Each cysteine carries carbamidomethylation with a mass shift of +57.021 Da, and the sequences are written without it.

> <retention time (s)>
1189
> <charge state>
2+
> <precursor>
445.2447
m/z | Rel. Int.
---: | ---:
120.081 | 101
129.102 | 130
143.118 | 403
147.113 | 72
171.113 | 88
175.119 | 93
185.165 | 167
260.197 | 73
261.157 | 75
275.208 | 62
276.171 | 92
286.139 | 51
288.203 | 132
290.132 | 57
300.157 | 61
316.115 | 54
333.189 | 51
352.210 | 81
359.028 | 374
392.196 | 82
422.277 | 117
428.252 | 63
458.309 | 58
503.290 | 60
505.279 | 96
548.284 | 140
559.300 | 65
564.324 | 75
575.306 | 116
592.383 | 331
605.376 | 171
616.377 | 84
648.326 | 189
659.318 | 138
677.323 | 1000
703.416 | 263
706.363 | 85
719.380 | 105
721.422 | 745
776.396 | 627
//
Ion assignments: 175.119 [y1], 288.203 [y2], 548.284 [y4], 677.323 [y5], 776.396 [y6], 659.318 [y5-H2O], 185.165 [a2]
Peptide call: IVEMELR (confidence 0.50); IVEMEIR (confidence 0.50)
These differ only by I and L, which have the same mass.
Neutral mass: 888.475 Da

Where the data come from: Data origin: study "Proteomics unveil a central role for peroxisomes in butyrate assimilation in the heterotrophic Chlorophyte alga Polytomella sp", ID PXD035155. Organism of origin: Polytomella sp. SAG 198.80. The sample: strain: SAG 198.80; material: cells; medium: HBP medium with butyrate (1 gC/L); time: exponential growth phase. Digested with trypsin. Mass spectrometer: Q Exactive HF.